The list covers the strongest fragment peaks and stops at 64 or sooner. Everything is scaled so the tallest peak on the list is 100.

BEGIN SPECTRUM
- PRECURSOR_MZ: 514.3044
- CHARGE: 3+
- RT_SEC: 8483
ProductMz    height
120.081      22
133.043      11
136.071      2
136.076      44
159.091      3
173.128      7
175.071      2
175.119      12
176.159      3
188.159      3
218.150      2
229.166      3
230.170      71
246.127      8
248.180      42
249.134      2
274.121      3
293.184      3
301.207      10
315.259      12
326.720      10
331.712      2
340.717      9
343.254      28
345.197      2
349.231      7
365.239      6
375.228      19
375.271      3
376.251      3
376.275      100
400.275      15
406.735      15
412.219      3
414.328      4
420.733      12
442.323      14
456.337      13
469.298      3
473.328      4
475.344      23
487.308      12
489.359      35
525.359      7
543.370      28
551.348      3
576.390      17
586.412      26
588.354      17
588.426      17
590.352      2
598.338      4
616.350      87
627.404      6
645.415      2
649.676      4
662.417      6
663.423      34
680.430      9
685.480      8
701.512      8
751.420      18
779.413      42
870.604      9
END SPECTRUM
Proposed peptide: (+229.16)-AVSEYVSSIK(+229.16) [0.99]
Mods: a TMT 6/10/11-plex tag on the N-terminus and a TMT 6/10/11-plex tag on K10 | Calculated monoisotopic mass: 1539.8914 Da | Bond coverage: 9 of 9 | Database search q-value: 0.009 | Protein's organism: Homo sapiens | Observed mass: 1539.891 Da
Fragment assignments:
m/z 376.275: y1
m/z 489.359: y2
m/z 576.390: y3
m/z 663.423: y4
m/z 301.207: b1
m/z 400.275: b2
m/z 487.308: b3
m/z 616.350: b4
m/z 779.413: b5
m/z 645.415: y4-H2O
m/z 469.298: b3-H2O
m/z 598.338: b4-H2O
m/z 588.354: a4
m/z 751.420: a5
m/z 175.071: internal SS
m/z 136.076: immonium Y
m/z 230.170: tag ion

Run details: Taxon: Homo sapiens. Conditions of this sample: material: lung tissue; clinical group: never-smoker lung adenocarcinoma without EGFR or ALK alteration; extract: tryptic peptides, high-pH reversed-phase fraction, global proteome; fraction: 7. The digesting enzyme was trypsin. Instrument and fragmentation method: Q Exactive, HCD.